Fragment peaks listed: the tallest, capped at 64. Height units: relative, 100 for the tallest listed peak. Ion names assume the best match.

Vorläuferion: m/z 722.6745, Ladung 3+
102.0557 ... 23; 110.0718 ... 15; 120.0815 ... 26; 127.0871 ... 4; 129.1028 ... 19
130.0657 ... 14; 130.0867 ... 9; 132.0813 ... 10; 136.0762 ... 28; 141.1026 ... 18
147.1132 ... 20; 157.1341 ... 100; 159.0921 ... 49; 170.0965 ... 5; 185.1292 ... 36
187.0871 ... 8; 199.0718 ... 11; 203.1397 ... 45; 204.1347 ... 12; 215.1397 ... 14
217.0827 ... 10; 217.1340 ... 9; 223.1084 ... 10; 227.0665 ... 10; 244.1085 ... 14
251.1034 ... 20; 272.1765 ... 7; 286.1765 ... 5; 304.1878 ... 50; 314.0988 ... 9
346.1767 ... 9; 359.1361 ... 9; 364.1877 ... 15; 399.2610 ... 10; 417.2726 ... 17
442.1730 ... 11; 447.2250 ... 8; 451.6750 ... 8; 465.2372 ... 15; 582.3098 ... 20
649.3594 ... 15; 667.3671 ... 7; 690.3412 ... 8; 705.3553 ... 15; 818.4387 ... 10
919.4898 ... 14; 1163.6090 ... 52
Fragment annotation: a2 157.1341 | y10 1163.6090 | Imm-W 159.0921 | b2 185.1292 | Imm-F 120.0815 | Imm-E 102.0557 | y10++ 582.3098 | y1 147.1132 | y1-H2O 129.1028 | y6 705.3553 | y8 919.4898 | int TL 215.1397 | int GW 244.1085 | y2 204.1347 | int SE-H2O 199.0718 | y7 818.4387 | int SE 217.0827 | int PFT 346.1767 | y1-NH3 130.0867 | int DGW 359.1361 | y12++ 690.3412 | a3 286.1765
Candidate sequences: {"ALEDGWDSEPFTLTERDGK": "probable"}
PTMs: none | Molecular formula: C94H140N24O35 | Precursor mass error: +4.8 ppm | Intensity explained: 57% | Neutral mass: 2165.002 Da | Order taken from the database: A1-L2, E3-D7, S8-E9, P10-F11, T14-D17

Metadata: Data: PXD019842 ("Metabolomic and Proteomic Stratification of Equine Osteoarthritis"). Species: Equus caballus. The proteins underwent trypsin digestion. The instrument was Q Exactive.